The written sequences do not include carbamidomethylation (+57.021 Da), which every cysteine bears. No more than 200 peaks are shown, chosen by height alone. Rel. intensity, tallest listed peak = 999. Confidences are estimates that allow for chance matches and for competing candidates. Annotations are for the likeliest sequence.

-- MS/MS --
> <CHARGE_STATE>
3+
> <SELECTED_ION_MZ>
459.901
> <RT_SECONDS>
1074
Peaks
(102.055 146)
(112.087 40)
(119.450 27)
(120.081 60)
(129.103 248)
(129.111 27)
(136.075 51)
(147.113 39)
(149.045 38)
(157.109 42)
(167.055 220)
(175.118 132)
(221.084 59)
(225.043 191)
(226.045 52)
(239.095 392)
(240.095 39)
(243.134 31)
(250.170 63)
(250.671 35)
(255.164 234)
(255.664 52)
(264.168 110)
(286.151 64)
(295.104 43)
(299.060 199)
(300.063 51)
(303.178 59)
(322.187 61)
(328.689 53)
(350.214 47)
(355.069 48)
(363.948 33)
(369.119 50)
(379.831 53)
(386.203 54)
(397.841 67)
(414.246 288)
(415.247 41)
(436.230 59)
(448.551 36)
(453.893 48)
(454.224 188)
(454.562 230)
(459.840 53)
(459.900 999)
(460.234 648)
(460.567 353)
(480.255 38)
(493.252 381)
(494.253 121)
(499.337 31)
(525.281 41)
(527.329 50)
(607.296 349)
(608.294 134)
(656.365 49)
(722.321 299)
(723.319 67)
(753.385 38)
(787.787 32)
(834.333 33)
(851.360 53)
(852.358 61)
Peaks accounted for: imm E (102.055); imm R-NH3 (112.087); imm F (120.081); a(1) (129.111); y(1)-H2O (157.109); y(1) (175.118); int(IE) (243.134); b(4)-H2O++ (255.164); b(4)-H2O++ isotope (255.664); b(4)++ (264.168); b(2) (286.151); y(2) (322.187); b(5)++ (328.689); b(6)++ (386.203); b(3) (414.246); b(3) isotope (415.247); y(3) (436.230); precursor-H2O+++ (453.893); precursor-NH3+++ (454.224); precursor-NH3+++ isotope (454.562); precursor+++ (459.900); precursor+++ isotope (460.234); precursor+++ 2nd isotope (460.567); y(4) (493.252); y(4) isotope (494.253); a(4) (499.337); b(4) (527.329); y(5) (607.296); y(5) isotope (608.294); b(5) (656.365); y(6) (722.321); y(6) isotope (723.319); b(6)-H2O (753.385); y(7)-NH3 (834.333); y(7) (851.360)
Sequence: REKIEDNGNFR (prob. 99%)
Modified residues: none
Formula: C57H92N20O20
Explained intensity: 70%
Bonds covered: 9 of 10
Measured neutral mass: 1376.681 Da
Order not shown by the fragments: R1-E2

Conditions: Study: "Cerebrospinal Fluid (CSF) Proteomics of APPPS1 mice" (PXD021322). This sample is of Mus musculus origin. Digestion enzyme: trypsin. Setup: Q Exactive, HCD.